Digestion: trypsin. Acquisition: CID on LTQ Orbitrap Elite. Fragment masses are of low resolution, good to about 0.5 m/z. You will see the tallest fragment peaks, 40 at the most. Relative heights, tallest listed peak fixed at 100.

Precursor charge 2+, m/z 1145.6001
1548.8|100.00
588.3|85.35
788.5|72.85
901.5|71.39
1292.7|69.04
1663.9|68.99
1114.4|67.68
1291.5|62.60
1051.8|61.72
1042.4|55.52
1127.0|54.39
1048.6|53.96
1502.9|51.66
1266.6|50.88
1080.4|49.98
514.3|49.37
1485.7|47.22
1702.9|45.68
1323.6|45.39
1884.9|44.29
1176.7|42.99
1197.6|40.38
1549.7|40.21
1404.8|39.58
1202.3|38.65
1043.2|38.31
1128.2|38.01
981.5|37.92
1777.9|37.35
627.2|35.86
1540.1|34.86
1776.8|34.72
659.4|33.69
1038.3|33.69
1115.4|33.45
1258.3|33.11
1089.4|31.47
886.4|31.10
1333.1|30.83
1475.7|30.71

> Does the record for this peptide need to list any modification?
No, none.

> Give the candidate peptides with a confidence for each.
NTQAVLDGSLDQFIEASLKAGL [99%]

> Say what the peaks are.
514.3 is b5+, 588.3 is y6+, 659.4 is y7+, 788.5 is y8+, 886.4 is b9+, 901.5 is y9+, 981.5 is b10-H2O+, 1038.3 is y20++, 1048.6 is y10+, 1051.8 is b20++, 1176.7 is y11+, 1404.8 is y13+, 1502.9 is b14+, 1548.8 is y15+, 1549.7 is y15+ iso1, 1663.9 is y16+, 1702.9 is b16+

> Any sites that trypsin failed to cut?
Missed sites: 1, after K19.

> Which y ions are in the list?
y6, y7, y8, y9, y10, y11, y13, y15, y16 and y20.

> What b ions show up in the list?
b5, b9, b14, b16 and b20.